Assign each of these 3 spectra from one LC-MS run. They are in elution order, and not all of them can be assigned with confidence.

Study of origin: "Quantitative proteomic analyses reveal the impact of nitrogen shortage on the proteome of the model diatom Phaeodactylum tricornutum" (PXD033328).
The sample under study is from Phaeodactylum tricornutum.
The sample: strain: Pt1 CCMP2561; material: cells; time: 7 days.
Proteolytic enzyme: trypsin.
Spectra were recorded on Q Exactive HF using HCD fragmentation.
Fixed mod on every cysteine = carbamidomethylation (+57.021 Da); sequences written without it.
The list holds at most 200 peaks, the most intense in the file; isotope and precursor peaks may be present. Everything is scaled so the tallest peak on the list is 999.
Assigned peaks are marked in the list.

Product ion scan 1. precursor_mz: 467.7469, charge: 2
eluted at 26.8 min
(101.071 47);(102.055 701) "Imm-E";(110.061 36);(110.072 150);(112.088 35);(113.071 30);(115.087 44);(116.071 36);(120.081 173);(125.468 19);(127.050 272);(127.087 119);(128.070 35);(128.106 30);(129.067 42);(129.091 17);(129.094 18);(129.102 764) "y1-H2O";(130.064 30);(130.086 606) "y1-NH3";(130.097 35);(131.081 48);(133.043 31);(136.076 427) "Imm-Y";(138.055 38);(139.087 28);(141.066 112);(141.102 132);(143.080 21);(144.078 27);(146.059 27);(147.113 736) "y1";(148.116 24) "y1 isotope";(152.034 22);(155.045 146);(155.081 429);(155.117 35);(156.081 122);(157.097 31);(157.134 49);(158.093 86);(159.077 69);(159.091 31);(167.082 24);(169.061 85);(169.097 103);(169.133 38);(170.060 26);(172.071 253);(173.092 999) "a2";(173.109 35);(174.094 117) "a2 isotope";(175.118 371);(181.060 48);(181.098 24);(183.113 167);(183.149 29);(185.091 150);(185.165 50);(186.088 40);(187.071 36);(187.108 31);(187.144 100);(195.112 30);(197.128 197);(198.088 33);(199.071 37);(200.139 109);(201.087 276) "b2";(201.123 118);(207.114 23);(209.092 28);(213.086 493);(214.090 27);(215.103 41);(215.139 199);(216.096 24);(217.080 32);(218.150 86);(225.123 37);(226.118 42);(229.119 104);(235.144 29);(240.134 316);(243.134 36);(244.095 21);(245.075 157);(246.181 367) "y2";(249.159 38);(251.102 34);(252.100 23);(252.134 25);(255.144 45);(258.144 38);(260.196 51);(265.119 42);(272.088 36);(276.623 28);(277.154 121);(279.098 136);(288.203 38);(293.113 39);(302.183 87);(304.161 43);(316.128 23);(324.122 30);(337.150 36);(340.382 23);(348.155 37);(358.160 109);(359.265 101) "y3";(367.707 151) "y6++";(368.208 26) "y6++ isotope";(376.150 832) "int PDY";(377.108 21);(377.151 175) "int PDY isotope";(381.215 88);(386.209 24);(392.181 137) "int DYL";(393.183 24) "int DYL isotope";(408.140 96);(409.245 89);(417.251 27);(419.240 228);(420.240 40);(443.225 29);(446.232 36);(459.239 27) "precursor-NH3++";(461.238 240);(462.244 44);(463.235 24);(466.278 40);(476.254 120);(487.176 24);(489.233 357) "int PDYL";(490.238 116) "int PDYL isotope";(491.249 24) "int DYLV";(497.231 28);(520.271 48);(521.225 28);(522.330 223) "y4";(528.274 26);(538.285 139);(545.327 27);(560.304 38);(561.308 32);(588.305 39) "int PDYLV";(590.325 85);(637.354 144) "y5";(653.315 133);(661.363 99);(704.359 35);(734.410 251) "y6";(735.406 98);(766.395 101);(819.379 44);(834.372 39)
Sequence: AEPDYLVK - 0.95
Modified residues: none; Species: Phaeodactylum tricornutum

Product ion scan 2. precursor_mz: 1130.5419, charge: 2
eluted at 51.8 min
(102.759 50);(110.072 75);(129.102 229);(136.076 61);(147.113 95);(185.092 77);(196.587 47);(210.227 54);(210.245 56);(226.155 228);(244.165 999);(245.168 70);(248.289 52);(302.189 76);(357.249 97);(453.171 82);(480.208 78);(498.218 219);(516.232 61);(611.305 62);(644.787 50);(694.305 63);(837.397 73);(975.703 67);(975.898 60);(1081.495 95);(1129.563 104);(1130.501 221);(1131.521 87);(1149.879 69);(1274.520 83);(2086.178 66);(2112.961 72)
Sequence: no reliable match

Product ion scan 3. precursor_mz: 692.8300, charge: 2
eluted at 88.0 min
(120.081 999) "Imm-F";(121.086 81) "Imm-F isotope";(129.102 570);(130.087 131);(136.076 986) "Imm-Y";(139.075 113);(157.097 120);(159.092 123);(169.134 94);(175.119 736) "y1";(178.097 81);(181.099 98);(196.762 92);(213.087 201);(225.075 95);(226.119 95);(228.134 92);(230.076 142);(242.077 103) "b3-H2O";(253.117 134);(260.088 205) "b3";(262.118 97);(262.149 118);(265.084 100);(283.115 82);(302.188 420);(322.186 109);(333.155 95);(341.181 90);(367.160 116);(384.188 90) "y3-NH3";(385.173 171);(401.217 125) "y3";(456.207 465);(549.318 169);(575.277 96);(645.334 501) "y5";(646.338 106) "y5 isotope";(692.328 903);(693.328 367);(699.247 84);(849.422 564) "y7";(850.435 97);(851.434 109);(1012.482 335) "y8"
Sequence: DGSLYGFPFPER - 0.95
Modified residues: none; Species: Phaeodactylum tricornutum